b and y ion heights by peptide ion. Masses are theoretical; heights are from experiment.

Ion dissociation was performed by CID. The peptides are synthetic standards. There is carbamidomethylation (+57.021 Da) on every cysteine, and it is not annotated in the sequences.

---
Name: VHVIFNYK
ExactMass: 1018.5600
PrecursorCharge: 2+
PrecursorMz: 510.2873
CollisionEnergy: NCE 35
mz: [237.135,310.176,336.203,424.219,449.287,460.753,571.287,596.355,684.372,710.398,783.440,873.462]
intensity: [52,1,29,2,4,40,9,1,40,2,100,3]
ion: ["b2+","y2+","b3+","y3+","b4+","y7++","y4+","b5+","y5+","b6+","y6+","b7+"]

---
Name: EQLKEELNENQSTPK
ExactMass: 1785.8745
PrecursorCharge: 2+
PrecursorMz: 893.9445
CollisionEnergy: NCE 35
mz: [345.213,371.193,432.245,560.304,628.330,674.347,708.852,757.373,765.394,803.389,820.892,829.423,870.457,917.432,984.500,1030.516,1113.542,1159.559,1288.602,1355.644,1416.697,1529.781,1543.724]
intensity: [10,10,5,5,15,30,40,15,65,30,20,30,20,60,5,45,10,75,100,10,20,10,35]
ion: ["y3+","b3+","y4+","y5+","b5+","y6+","y12++","b6+","y13++","y7+","b14++","y14++","b7+","y8+","b8+","y9+","b9+","y10+","y11+","b11+","y12+","y13+","b13+"]

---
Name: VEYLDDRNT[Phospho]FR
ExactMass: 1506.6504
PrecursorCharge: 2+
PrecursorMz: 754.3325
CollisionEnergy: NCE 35
mz: [229.118,322.187,387.176,392.182,444.690,446.214,502.203,503.201,505.266,558.745,593.742,617.244,620.293,640.277,667.277,704.798,735.320,773.345,888.372,891.421,1003.399,1005.464,1116.483,1186.478,1333.546]
intensity: [5,71,5,20,4,3,10,2,4,16,5,12,27,76,6,100,23,30,22,7,11,9,2,10,8]
ion: ["b2+","y2+","y5++","b3+","y6++","b7++","y7++","y3+","b4+","y8++","b9++","y4+","b5+","y9++","b10++","y10++","b6+","y5+","y6+","b7+","y7+","b8+","y8+","b9+","b10+"]

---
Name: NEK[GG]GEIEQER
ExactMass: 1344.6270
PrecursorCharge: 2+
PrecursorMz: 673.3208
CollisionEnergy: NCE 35
mz: [244.093,304.162,430.709,432.220,486.231,543.252,551.778,561.263,616.299,785.379,803.389,860.411,914.421,1042.480,1102.549,1171.523]
intensity: [2,7,1,20,40,9,81,38,41,14,13,100,6,3,13,4]
ion: ["b2+","y2+","y7++","y3+","b3+","b4+","y8++","y4+","y9++","b6+","y6+","y7+","b7+","b8+","y8+","b9+"]

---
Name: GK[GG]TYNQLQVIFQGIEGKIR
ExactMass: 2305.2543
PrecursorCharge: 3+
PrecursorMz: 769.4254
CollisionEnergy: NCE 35
mz: [282.642,288.203,300.167,339.664,358.227,386.737,401.214,416.298,450.767,473.319,524.265,564.278,573.799,580.843,602.362,630.341,678.321,694.406,703.875,715.446,750.948,772.468,796.415,806.379,814.978,852.957,871.999,900.526,917.478,919.463,945.989,953.531,1004.055,1010.037,1047.595,1066.579,1146.590,1160.679,1259.747,1387.806,1406.743,1534.801]
intensity: [3,3,21,1,1,3,9,1,2,14,13,6,2,7,13,8,4,11,2,6,38,6,2,8,13,2,23,13,2,4,2,100,88,2,23,4,5,8,7,2,1,1]
ion: ["b4++","y2+","b2+","b5++","y6++","y7++","b3+","y3+","y8++","y4+","b8++","b4+","b9++","y10++","y5+","b10++","b5+","y12++","b11++","y6+","y13++","y7+","b13++","b6+","y14++","b14++","y15++","y8+","b15++","b7+","b16++","y16++","y17++","b17++","y9+","b18++","b9+","y10+","y11+","y12+","b11+","b12+"]

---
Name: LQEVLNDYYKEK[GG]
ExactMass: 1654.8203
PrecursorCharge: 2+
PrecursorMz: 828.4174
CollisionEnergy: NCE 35
mz: [242.150,261.156,371.193,390.198,470.261,518.293,537.249,583.345,633.822,643.325,681.357,697.388,698.343,707.846,771.875,812.415,844.420,959.447,975.478,1073.490,1138.542,1186.574,1266.636,1285.642,1395.679,1414.685]
intensity: [9,18,20,10,23,61,2,15,4,2,54,11,13,25,100,35,43,43,9,98,20,84,12,35,39,31]
ion: ["b2+","y1+","b3+","y2+","b4+","y3+","y7++","b5+","b10++","y9++","y4+","b6+","b11++","y10++","y11++","b7+","y5+","y6+","b8+","y7+","b9+","y8+","b10+","y9+","b11+","y10+"]

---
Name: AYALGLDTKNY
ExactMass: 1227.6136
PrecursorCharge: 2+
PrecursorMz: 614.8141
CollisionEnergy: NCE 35
mz: [182.081,235.108,296.124,306.145,419.229,424.219,462.245,467.256,476.250,497.764,524.277,525.267,579.295,589.334,640.294,704.361,753.378,805.409,810.399,923.483,933.504,994.520,1047.547]
intensity: [9,33,35,67,30,17,4,4,22,15,70,28,9,46,54,22,28,20,100,30,78,30,57]
ion: ["y1+","b2+","y2+","b3+","b4+","y3+","y8++","b9++","b5+","y9++","b10++","y4+","y10++","b6+","y5+","b7+","y6+","b8+","y7+","y8+","b9+","y9+","b10+"]

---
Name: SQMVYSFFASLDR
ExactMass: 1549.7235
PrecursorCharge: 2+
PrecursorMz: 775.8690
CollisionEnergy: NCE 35
mz: [347.138,446.207,490.262,553.269,561.299,602.803,609.270,708.367,855.436,942.468,1061.476,1105.531,1204.600,1335.640]
intensity: [17,17,25,25,17,100,8,25,25,42,8,75,17,25]
ion: ["b3+","b4+","y4+","y9++","y5+","y10++","b5+","y6+","y7+","y8+","b9+","y9+","y10+","y11+"]

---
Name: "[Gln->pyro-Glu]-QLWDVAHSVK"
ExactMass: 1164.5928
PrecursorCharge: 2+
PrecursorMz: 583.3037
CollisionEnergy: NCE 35
mz: [225.123,246.181,320.692,333.213,378.206,411.203,470.272,471.246,510.251,526.230,527.788,541.309,625.298,640.378,696.335,755.405,833.394,920.426,941.484,1019.495]
intensity: [3,4,2,23,6,27,37,53,2,74,20,100,22,66,9,55,18,9,5,11]
ion: ["b2+","y2+","y6++","y3+","y7++","b3+","y4+","y8++","b9++","b4+","y9++","y5+","b5+","y6+","b6+","y7+","b7+","b8+","y8+","b9+"]

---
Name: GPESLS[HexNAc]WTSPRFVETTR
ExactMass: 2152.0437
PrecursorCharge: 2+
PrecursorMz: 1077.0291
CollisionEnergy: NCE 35
mz: [377.214,503.277,506.257,605.325,690.357,752.394,835.413,888.926,891.955,908.495,935.471,939.449,960.431,989.973,999.992,1005.548,1048.518,1061.479,1092.580,1193.627,1379.707,1401.664,1548.733,1647.801,1669.818,1776.844,1978.939]
intensity: [15,1,3,4,2,16,10,1,9,1,100,1,16,7,29,10,7,2,5,1,3,7,3,2,3,27,5]
ion: ["y3+","y8++","y4+","y5+","y11++","y6+","y12++","b14++","y13++","y7+","y14++","b15++","b7+","b16++","y15++","y8+","y16++","b8+","y9+","y10+","y11+","b11+","b12+","b13+","y12+","b14+","b16+"]

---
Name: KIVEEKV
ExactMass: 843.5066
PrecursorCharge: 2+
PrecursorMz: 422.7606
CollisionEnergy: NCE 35
mz: [242.186,246.181,341.255,358.713,364.221,375.224,470.297,504.266,599.340,603.335,716.419,727.435]
intensity: [13,14,20,2,16,43,31,17,37,100,84,35]
ion: ["b2+","y2+","b3+","y6++","b6++","y3+","b4+","y4+","b5+","y5+","y6+","b6+"]

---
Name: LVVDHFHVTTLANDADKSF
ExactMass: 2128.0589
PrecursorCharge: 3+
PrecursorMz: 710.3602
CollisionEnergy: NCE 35
mz: [213.160,253.118,284.142,312.228,341.656,381.213,398.677,424.724,427.255,434.196,474.259,490.738,496.240,524.782,541.262,564.314,567.277,575.306,591.786,631.848,641.320,667.367,682.304,724.388,781.902,783.383,796.347,817.420,848.441,851.913,867.384,874.934,909.426,938.981,947.510,958.961,980.468,982.497,1008.495,1048.557,1081.516,1149.605,1182.564,1262.689,1281.632,1333.726]
intensity: [3,6,2,2,2,6,8,9,4,3,18,3,7,17,4,8,21,32,8,26,11,80,32,9,41,12,49,27,21,22,57,33,16,81,15,89,14,100,8,4,12,2,12,3,2,2]
ion: ["b2+","y2+","y5++","b3+","y6++","y3+","y7++","b7++","b4+","y8++","b8++","y9++","y4+","b9++","y10++","b5+","y5+","b10++","y11++","b11++","y12++","b12++","y6+","b13++","b14++","y14++","y7+","b15++","b7+","y15++","y8+","b16++","y16++","b17++","b8+","y17++","y9+","b18++","y18++","b9+","y10+","b10+","y11+","b11+","y12+","b12+"]

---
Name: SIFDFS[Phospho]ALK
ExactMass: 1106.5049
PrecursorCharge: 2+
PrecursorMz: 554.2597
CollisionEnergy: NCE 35
mz: [201.123,348.192,454.202,463.219,498.232,510.744,610.287,645.301,760.328,848.323,907.396,961.407]
intensity: [20,4,18,3,8,2,2,4,13,2,100,1]
ion: ["b2+","b3+","y7++","b4+","y4+","y8++","b5+","y5+","y6+","b7+","y7+","b8+"]

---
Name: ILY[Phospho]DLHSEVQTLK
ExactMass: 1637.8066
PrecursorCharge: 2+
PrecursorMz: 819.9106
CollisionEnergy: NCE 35
mz: [260.197,359.211,361.245,402.727,418.191,461.707,470.205,471.256,489.303,526.228,527.798,575.763,585.232,588.372,639.792,690.316,698.316,706.826,717.414,746.858,763.369,804.446,835.375,922.407,941.505,1051.450,1054.589,1150.518,1169.616,1278.577,1379.624,1412.646,1492.708]
intensity: [3,8,9,4,1,8,8,12,12,4,6,4,33,14,10,14,12,61,16,9,36,100,29,8,53,16,23,24,18,16,5,10,8]
ion: ["y2+","y6++","y3+","y7++","b6++","b7++","b3+","y8++","y4+","b8++","y9++","b9++","b4+","y5+","b10++","b11++","b5+","y11++","y6+","b12++","y12++","y7+","b6+","b7+","y8+","b8+","y9+","b9+","y10+","b10+","b11+","y11+","b12+"]